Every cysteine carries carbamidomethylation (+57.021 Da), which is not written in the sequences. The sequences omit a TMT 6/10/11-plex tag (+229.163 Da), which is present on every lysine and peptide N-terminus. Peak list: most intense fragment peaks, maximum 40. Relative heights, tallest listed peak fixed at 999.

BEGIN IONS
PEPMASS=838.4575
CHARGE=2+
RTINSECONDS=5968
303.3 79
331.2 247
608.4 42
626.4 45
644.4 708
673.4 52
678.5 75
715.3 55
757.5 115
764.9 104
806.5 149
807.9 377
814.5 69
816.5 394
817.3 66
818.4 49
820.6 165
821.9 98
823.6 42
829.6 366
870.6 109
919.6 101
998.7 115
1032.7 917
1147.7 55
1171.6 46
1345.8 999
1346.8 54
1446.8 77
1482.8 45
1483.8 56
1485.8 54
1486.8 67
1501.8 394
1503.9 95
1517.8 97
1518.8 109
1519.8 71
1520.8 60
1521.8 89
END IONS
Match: TPTDLLQSSTLDR
Conf.: near certain
Runners-up: none
Formula: C68[13C]4H123N18[15N]O26
Calculated monoisotopic mass: 1674.8991 Da
Error: +0.8 ppm
Share of listed intensity explained: 67%
Bonds covered: 7 of 12
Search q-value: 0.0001
Residues whose order the peaks leave open: P2-T3, S8-D12
Ion assignments: y6 678.5, y7 806.5, y8 919.6, y9 1032.7, y10 1147.7, y12 1345.8, y12^2 673.4, b1 331.2, b4 644.4, b5 757.5, b6 870.6, b7 998.7, b12 1501.8, b4-H2O 626.4, b12-H2O 1483.8, a1 303.3, precursor-H2O^2 829.6, y12 13C 1346.8

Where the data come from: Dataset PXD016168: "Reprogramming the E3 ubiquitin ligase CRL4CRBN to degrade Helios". This sample is of Homo sapiens origin. Proteins were proteolysed with trypsin. Mass spectrometer Orbitrap Fusion Lumos, fragmentation CID. Fragment tolerance: 0.5 m/z.